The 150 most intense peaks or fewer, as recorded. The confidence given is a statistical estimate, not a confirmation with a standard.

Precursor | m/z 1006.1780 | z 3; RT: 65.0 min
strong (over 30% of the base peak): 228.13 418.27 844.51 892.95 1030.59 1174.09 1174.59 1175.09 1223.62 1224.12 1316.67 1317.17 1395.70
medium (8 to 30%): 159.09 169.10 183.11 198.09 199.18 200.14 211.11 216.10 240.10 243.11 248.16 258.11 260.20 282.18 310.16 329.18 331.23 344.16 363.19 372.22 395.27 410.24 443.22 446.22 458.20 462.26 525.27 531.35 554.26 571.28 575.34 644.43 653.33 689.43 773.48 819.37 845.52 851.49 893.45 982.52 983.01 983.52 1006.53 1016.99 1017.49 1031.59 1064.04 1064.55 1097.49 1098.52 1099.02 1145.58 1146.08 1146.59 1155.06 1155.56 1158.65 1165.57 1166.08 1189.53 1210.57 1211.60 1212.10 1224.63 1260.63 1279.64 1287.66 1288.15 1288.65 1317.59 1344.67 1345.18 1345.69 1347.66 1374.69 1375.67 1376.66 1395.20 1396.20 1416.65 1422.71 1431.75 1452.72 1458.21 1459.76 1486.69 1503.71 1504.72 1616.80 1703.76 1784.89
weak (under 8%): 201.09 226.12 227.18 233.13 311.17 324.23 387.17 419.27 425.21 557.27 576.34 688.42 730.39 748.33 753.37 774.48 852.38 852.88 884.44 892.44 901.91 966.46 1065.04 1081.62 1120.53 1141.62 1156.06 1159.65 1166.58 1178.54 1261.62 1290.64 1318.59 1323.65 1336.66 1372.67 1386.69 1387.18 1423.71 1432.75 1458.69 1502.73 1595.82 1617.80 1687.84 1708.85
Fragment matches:
- 159.09: immonium W
- 198.09: internal NT-H2O
- 200.14: a2
- 201.09: internal AE
- 211.11: b2-NH3
- 216.10: internal NT
- 228.13: b2
- 240.10: internal EQ-H2O
- 243.11: internal NQ
- 258.11: internal EQ
- 260.20: y2
- 311.17: b3-H2O
- 329.18: b3
- 331.23: y3
- 344.16: internal TNQ
- 387.17: internal WAE
- 418.27: y4
- 419.27: y4 isotope
- 425.21: b4-H2O
- 443.22: b4
- 458.20: internal NTNQ
- 531.35: y5
- 554.26: b5-NH3
- 571.28: b5
- 644.43: y6
- 653.33: b6-NH3
- 773.48: y7
- 774.48: y7 isotope
- 844.51: y8
- 845.52: y8 isotope
- 982.52: y17 2+
- 983.01: y17 2+ isotope
- 983.52: y17 2+ 2nd isotope
- 1030.59: y9
- 1031.59: y9 isotope
- 1064.04: y18 2+
- 1064.55: y18 2+ isotope
- 1065.04: y18 2+ 2nd isotope
- 1141.62: y10-NH3
- 1145.58: y19 2+
- 1146.08: y19 2+ isotope
- 1146.59: y19 2+ 2nd isotope
- 1158.65: y10
- 1159.65: y10 isotope
- 1165.57: y20-NH3 2+
- 1166.08: y20-NH3 2+ isotope
- 1166.58: y20-NH3 2+ 2nd isotope
- 1174.09: y20 2+
- 1174.59: y20 2+ isotope
- 1175.09: y20 2+ 2nd isotope
- 1178.54: b20-NH3 2+
- 1223.62: y21 2+
- 1224.12: y21 2+ isotope
- 1224.63: y21 2+ 2nd isotope
- 1344.67: y23 2+
- 1345.18: y23 2+ isotope
- 1345.69: y23 2+ 2nd isotope
- 1386.69: y24-NH3 2+
- 1387.18: y24-NH3 2+ isotope
- 1395.20: y24 2+
- 1395.70: y24 2+ isotope
- 1396.20: y24 2+ 2nd isotope
- 1422.71: b12
- 1423.71: b12 isotope
- 1431.75: y13
- 1432.75: y13 isotope
- 1708.85: y15
Proposed peptide: INTNQVGYYRVNYGSEQWAELISALK
Posterior probability: 0.99
Chemical formula: C136H206N36O42; Theoretical neutral mass: 3015.5090 Da; Intensity explained: 55%; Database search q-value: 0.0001
Probable co-eluting peptide: ILPALQDNYMYLIVDTK [z=2] - b2 227.18, y2 248.16, b3 324.23, y3 363.19, b4 395.27, y4 462.26, y5 575.34, y6 688.42, y7 851.49, y12 1502.73

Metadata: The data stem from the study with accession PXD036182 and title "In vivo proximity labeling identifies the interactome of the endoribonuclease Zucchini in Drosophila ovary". Sample: Drosophila melanogaster. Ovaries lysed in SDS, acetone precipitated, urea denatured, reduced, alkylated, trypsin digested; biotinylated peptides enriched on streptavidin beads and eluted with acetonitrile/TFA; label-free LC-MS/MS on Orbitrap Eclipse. Conditions of this sample: material: ovary; genotype: transgenic Zucchini-TurboID; treatment: bait: Zucchini-TurboID; extract: streptavidin-enriched biotinylated peptides. Proteolysis was carried out with trypsin. Fragmentation by HCD; spectra measured on Orbitrap Eclipse.